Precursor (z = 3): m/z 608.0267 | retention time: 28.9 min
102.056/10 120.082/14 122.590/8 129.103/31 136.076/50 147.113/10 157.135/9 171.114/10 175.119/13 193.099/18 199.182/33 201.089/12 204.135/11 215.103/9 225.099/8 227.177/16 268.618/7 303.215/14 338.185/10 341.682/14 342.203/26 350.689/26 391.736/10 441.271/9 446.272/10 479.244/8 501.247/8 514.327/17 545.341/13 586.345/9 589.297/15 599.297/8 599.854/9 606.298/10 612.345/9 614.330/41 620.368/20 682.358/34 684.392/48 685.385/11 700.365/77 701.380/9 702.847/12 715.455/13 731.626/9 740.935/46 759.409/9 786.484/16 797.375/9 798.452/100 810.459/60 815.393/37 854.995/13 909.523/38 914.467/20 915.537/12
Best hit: LLDLGAPDIIVRNEKR
Probability: 99%
PTMs: none | Elemental formula: C80H140N24O24 | Bond coverage: 8 of 15 | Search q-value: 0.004 | Protein: DNA-directed RNA polymerase subunit beta' (rpoC, A0A1M6LZ86) | Location: 271-286 | Residues whose order the peaks leave open: G5-A6, P7-D8, I9-E14
Ion assignments: 102.056 E immonium, 175.119 y1, 199.182 a2, 227.177 b2, 303.215 y2, 342.203 b3, 441.271 int. DIIV, 514.327 y8^2, 620.368 y10^2, 684.392 y12^2, 685.385 y5-NH3, 740.935 y13^2, 798.452 y14^2, 854.995 y15^2

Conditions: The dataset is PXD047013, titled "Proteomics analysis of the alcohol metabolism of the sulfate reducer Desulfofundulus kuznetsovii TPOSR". The biological source of the sample is Desulfofundulus sp. TPOSR. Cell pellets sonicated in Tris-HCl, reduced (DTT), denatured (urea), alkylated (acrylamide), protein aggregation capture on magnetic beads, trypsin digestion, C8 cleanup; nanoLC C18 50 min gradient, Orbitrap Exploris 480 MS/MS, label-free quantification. Conditions of this sample: strain: TPOSR (DSM 110707); genome: GCF_011393055.1; material: cells; treatment: lactate (20 mM) as electron donor; time: mid-exponential phase. Cleaved with trypsin. The instrument in this experiment was Orbitrap Exploris 480; ions were fragmented by HCD.